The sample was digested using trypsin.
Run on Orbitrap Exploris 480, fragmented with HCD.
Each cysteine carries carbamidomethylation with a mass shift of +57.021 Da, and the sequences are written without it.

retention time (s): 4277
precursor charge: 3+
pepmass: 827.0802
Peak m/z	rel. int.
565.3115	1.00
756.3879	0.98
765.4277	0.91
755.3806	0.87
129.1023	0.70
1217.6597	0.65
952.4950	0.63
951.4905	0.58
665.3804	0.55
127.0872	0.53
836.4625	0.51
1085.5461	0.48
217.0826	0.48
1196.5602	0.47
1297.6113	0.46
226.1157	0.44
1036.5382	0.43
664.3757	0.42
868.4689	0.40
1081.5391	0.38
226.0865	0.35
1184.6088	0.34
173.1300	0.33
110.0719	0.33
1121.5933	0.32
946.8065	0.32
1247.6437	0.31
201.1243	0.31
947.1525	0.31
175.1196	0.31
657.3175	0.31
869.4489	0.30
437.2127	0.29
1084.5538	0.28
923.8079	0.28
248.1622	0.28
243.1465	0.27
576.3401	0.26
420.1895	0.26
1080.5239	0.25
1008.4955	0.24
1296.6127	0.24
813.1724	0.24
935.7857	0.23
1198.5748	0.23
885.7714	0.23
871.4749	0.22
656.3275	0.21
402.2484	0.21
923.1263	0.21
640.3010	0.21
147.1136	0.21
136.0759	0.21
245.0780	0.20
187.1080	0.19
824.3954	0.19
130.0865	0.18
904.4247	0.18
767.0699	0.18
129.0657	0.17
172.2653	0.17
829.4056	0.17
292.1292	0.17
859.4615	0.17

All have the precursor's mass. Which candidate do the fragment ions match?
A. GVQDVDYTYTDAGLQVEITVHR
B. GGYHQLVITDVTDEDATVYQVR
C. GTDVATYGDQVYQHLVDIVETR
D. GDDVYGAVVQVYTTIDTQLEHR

B - GGYHQLVITDVTDEDATVYQVR. Totals of matched b and y ions: 2 for A, 13 for B, 1 for C and 1 for D.

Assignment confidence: very high, 99%
Matched peaks: 110.0719 [immonium H], 136.0759 [immonium Y], 175.1196 [y1], 402.2484 [y3], 565.3115 [y4], 640.3010 [y11-NH3++], 656.3275 [b6], 664.3757 [y5], 755.3806 [b7], 765.4277 [y6], 836.4625 [y7], 868.4689 [b8], 951.4905 [y8], 952.4950 [b9-NH3], 1080.5239 [y9], 1084.5538 [b10], 1296.6127 [y11]